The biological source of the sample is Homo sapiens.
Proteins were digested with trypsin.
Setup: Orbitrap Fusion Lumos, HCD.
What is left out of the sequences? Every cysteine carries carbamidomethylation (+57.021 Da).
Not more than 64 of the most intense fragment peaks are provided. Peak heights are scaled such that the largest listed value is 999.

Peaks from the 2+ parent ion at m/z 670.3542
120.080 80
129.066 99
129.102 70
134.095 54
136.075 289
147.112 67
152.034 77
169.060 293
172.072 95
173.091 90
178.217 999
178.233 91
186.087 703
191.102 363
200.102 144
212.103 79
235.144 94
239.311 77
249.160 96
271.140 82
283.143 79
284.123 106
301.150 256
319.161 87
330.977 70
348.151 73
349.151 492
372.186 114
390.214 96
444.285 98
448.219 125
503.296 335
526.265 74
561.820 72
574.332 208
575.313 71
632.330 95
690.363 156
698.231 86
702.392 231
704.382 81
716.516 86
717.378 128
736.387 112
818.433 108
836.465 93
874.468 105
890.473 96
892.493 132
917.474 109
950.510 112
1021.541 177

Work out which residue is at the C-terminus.
Residue: alanine (A).

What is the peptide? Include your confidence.
GQYVK(gg)FLAQTA
Confidence: 99%
Runners-up: -

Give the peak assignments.
F immonium: 120.080
Y immonium: 136.075
b2-NH3: 169.060
y2-H2O: 173.091
b2: 186.087
y2: 191.102
AQ internal: 200.102
y3-H2O: 301.150
y3: 319.161
b3: 349.151
y4-H2O: 372.186
K(gg)F internal: 390.214
b4: 448.219
K(gg)FL internal: 503.296
K(gg)FLA internal: 574.332
b9++: 575.313
y6-H2O: 632.330
b5: 690.363
y7-H2O: 874.468
y7: 892.493
b7: 950.510
b8: 1021.541

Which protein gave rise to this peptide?
Acireductone dioxygenase (ADI1, Q9BV57), residues 169 to 179.

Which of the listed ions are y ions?
y2, y3 and y7.

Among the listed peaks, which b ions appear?
b2, b3, b4, b5, b7, b8 and b9.